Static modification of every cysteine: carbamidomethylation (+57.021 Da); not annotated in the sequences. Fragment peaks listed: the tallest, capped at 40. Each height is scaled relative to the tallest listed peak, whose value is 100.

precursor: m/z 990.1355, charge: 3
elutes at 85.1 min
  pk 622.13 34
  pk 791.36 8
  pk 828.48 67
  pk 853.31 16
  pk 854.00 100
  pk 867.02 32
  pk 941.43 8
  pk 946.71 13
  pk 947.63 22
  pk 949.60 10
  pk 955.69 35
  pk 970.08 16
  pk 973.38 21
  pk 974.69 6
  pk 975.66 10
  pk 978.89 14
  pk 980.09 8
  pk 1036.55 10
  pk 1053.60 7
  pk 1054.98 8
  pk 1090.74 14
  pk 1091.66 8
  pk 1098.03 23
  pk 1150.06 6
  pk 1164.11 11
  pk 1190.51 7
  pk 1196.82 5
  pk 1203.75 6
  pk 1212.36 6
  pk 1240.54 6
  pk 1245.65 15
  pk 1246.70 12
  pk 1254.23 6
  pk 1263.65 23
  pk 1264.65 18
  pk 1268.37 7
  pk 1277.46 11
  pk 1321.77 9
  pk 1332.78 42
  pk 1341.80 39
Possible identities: not identified
Neutral mass: 2967.385 Da

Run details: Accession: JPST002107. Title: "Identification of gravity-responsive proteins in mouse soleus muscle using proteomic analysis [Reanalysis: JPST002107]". Organism(s): Mus musculus. Recorded for this sample: strain: C57BL/6J; material: soleus muscle; treatment: hindlimb unloading. The protease used was trypsin. Mass spectrometer: LTQ Orbitrap Elite. The fragment scans are low resolution (about ±0.5 m/z).